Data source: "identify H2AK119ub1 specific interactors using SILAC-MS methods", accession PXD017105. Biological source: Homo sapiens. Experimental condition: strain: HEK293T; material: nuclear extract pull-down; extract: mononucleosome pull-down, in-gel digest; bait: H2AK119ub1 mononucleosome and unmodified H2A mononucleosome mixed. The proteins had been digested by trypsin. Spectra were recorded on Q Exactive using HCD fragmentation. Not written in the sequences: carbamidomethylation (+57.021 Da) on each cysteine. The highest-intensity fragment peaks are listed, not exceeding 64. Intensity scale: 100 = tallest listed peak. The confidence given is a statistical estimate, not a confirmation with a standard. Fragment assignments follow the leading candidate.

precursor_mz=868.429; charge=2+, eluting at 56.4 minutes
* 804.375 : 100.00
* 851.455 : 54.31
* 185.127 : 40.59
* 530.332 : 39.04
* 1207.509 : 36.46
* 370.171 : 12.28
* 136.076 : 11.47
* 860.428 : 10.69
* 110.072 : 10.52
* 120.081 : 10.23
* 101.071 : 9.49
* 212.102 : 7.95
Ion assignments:
185.127	b2
804.375	b7
110.072	Imm-H
Match: ALLCSVCKMTCHKK
Certainty: toss-up